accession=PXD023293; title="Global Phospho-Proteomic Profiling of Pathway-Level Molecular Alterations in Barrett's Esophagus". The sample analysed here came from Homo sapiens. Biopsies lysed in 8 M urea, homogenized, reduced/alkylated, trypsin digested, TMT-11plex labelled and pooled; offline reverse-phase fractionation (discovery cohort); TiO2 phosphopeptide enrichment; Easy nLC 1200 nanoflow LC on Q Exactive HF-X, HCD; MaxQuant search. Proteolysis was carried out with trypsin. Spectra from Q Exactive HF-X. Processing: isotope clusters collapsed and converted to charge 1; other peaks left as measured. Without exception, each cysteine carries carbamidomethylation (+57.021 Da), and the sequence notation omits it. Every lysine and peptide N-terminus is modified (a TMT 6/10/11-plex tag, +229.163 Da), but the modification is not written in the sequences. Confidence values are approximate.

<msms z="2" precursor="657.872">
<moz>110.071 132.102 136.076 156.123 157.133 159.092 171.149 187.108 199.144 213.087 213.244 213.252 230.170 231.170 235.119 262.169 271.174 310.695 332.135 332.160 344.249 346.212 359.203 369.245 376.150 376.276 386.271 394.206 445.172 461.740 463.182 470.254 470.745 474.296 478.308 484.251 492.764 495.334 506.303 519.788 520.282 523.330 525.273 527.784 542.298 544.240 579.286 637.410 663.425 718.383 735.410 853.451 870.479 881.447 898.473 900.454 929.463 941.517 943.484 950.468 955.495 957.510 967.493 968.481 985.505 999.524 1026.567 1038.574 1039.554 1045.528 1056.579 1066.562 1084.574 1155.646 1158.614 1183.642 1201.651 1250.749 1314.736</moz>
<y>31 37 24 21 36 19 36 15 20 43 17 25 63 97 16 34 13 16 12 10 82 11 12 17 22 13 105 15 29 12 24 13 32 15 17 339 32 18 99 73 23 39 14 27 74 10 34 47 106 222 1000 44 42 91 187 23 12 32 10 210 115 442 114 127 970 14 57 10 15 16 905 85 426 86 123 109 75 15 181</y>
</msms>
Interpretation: RHPDYSVVL
Certainty: 99%
Mods: only the fixed ones; Elemental formula: C57[13C]4H96N15[15N]O16; Calculated monoisotopic mass: 1313.7295 Da; Share of listed intensity explained: 78%; Neutral mass: 1313.729 Da
Annotation:
b4: 735.41
b6: 985.51
a7: 1056.58
a6: 957.51
b7: 1084.57
b6-H2O^2: 484.25
b4-NH3: 718.38
b5: 898.47
prec: 1314.74
b6-NH3: 968.48
b6-H2O: 967.49
b8: 1183.64
b1: 386.27
b2-NH3: 506.30
y2: 231.17
b5-NH3: 881.45
a8: 1155.65
b7-H2O: 1066.56
cleaved tag: 230.17
internal PD: 213.09
a5: 870.48
b2: 523.33
y1: 132.10
internal VV-CO: 171.15
imm. H: 110.07
imm. Y: 136.08
internal PDYS: 463.18
internal PDY: 376.15
internal VV: 199.14
a2: 495.33
internal HP: 235.12
internal SV: 187.11
b4-H2O^2: 359.20